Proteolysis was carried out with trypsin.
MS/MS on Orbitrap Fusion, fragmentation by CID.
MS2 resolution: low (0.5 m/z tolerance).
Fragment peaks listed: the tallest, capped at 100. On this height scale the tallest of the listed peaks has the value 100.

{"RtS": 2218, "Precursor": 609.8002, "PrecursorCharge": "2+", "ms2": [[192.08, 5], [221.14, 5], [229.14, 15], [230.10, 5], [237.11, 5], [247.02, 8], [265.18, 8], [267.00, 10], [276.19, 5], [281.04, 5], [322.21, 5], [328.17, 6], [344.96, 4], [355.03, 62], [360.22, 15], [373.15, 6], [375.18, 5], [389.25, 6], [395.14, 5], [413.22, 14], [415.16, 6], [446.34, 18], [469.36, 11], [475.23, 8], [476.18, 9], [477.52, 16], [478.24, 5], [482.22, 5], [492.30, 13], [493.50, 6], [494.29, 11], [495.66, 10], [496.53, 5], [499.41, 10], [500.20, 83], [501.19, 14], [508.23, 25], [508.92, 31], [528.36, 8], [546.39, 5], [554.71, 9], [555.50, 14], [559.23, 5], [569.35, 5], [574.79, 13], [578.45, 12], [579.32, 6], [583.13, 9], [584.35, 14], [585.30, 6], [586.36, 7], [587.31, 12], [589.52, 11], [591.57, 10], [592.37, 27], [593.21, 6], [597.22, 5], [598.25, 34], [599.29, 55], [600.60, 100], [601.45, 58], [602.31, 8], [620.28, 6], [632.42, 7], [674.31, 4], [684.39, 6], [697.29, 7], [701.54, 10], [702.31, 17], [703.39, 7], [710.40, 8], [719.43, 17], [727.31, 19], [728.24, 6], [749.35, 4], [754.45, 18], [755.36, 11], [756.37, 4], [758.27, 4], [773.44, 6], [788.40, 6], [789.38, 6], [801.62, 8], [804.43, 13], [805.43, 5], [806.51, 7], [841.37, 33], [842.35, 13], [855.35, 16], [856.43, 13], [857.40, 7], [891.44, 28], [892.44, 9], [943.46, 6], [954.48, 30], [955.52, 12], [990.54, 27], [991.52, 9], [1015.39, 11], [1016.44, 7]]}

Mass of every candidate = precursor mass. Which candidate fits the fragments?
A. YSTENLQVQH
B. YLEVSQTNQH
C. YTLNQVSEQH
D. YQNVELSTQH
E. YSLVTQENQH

Candidate C: YTLNQVSEQH.

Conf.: 85%
Alternatives: YTINQVSEQH 15%
Identified fragments (first sequence): 237.11 a2, 247.02 b2-H2O, 265.18 b2, 360.22 b3-H2O, 395.14 y3-H2O, 413.22 y3, 475.23 b4-NH3, 482.22 y4-H2O, 492.30 b4, 500.20 y4, 501.19 y4 M+1, 528.36 y9++, 599.29 y5, 600.60 prec-H2O++, 620.28 b5, 702.31 b6-NH3, 703.39 b6-NH3 M+1, 719.43 b6, 727.31 y6, 728.24 y6 M+1, 788.40 b7-H2O, 806.51 b7, 841.37 y7, 842.35 y7 M+1, 954.48 y8, 955.52 y8 M+1